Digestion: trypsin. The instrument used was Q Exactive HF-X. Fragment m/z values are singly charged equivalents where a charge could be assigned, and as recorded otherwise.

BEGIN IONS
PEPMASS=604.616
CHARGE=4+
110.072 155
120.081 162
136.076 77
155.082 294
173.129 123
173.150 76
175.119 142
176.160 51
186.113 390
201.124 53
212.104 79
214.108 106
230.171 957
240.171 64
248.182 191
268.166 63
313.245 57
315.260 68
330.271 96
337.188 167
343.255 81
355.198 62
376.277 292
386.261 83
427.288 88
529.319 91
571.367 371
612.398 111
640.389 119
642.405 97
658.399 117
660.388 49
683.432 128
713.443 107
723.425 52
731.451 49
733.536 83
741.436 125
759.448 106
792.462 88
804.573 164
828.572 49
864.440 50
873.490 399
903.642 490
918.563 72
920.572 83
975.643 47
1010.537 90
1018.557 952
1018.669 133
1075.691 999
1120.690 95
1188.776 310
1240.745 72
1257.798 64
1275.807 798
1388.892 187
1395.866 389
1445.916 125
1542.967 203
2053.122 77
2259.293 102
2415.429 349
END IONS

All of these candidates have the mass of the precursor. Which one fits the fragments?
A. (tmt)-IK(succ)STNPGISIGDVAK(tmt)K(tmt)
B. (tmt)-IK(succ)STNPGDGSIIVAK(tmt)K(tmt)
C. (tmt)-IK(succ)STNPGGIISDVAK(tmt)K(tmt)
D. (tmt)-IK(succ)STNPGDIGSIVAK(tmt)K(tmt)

A. b and y ion matches: 16 for A, 12 for B, 13 for C and 12 for D.

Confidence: strong
Assigned peaks: 155.082 internal PG | 173.129 internal IS-CO | 201.124 internal IS | 212.104 internal NP | 230.171 intact tag | 268.166 internal PGI | 315.260 a1 | 343.255 b1 | 355.198 internal PGIS | 376.277 y1 | 571.367 b2 | 640.389 b3-H2O | 658.399 b3 | 731.451 a4 | 733.536 y2 | 741.436 b4-H2O | 759.448 b4 | 804.573 y3 | 873.490 b5 | 903.642 y4 | 1010.537 b7-NH3 | 1018.669 y5 | 1075.691 y6 | 1188.776 y7 | 1257.798 y8-H2O | 1275.807 y8 | 1388.892 y9 | 1445.916 y10 | 1542.967 y11